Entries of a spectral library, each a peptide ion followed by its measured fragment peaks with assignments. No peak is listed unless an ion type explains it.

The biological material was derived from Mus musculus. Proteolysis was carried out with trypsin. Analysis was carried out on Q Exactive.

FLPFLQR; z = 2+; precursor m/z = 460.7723
peak 86.096 / 10.82 immonium L/I
peak 120.081 / 18.93 immonium F
peak 175.120 / 5.39 y1
peak 217.134 / 11.48 int. PF-CO
peak 233.165 / 28.64 a2
peak 242.150 / 1.36 int. LQ
peak 245.129 / 7.42 int. PF
peak 261.160 / 4.03 b2
peak 286.152 / 4.28 y2-NH3
peak 303.177 / 3.19 y2
peak 330.695 / 30.30 y5^2+
peak 358.214 / 5.15 b3
peak 399.232 / 2.68 y3-NH3
peak 416.262 / 42.94 y3
peak 563.330 / 72.46 y4
peak 660.382 / 100.00 y5
Probability: 99%

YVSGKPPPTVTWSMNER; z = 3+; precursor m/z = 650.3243
peak 136.076 / 11.49 immonium Y
peak 235.144 / 20.29 a2
peak 263.139 / 4.48 b2
peak 370.209 / 4.39 int. SGKP
peak 492.284 / 5.31 int. PPPTV
peak 549.246 / 11.12 y4
peak 610.793 / 8.95 y10^2+
peak 632.342 / 4.68 b6
peak 636.278 / 62.84 y5
peak 659.318 / 79.69 y11^2+
peak 691.865 / 15.75 b13-H2O^2+
peak 698.840 / 19.32 y12-H2O^2+
peak 707.845 / 62.89 y12^2+
peak 804.348 / 8.91 y6-H2O
peak 822.357 / 66.94 y6
peak 905.404 / 4.41 y7-H2O
peak 909.485 / 15.88 b9-H2O
peak 923.405 / 92.97 y7
peak 927.493 / 12.51 b9
peak 1026.563 / 10.19 b10
peak 1109.603 / 10.71 b11-H2O
peak 1123.526 / 26.03 y9
peak 1202.572 / 13.68 y10-H2O
peak 1220.577 / 82.52 y10
peak 1299.629 / 16.22 y11-H2O
peak 1317.630 / 100.00 y11
peak 1396.672 / 9.43 y12-H2O
peak 1414.683 / 95.02 y12
Probability: 99%

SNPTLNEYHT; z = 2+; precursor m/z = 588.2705
peak 86.096 / 9.56 immonium L/I
peak 110.071 / 21.91 immonium H
peak 136.076 / 3.67 immonium Y
peak 171.112 / 10.24 int. PT-CO
peak 181.097 / 6.30 int. PT-H2O
peak 185.055 / 9.27 b2-NH3
peak 187.145 / 7.19 int. TL-CO
peak 199.107 / 10.90 int. PT
peak 202.082 / 14.30 b2
peak 215.139 / 14.64 int. TL
peak 239.114 / 17.03 y2-H2O
peak 257.124 / 28.37 y2
peak 282.110 / 3.93 b3-NH3
peak 301.127 / 5.62 int. YH
peak 383.159 / 3.69 b4-NH3
peak 402.176 / 8.55 y3-H2O
peak 420.188 / 19.22 y3
peak 478.725 / 8.71 y8-H2O^2+
peak 487.731 / 24.44 y8^2+
peak 531.215 / 6.17 y4-H2O
peak 555.277 / 12.53 int. PTLNE
peak 645.261 / 15.28 y5-H2O
peak 663.273 / 46.59 y5
peak 758.343 / 49.05 y6-H2O
peak 776.352 / 53.57 y6
peak 859.390 / 51.07 y7-H2O
peak 877.404 / 100.00 y7
Probability: 99%

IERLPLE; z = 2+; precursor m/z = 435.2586
peak 70.065 / 25.49 immonium P
peak 84.046 / 6.27 immonium E-H2O
peak 86.097 / 66.60 immonium L/I
peak 102.055 / 8.40 immonium E
peak 130.050 / 9.75 y1-H2O
peak 148.060 / 21.91 y1
peak 215.139 / 11.71 a2
peak 256.663 / 18.85 b4^2+
peak 305.190 / 55.03 b5^2+
peak 358.194 / 9.50 y3
peak 371.238 / 7.70 a3
peak 399.235 / 55.71 b3
peak 484.327 / 22.63 a4
peak 496.288 / 6.70 int. ERLP
peak 512.319 / 100.00 b4
peak 581.378 / 5.56 a5
peak 609.377 / 5.04 b5
peak 627.377 / 10.31 y5
peak 694.458 / 16.26 a6
peak 722.446 / 7.87 b6
peak 756.421 / 10.10 y6
Probability: 95%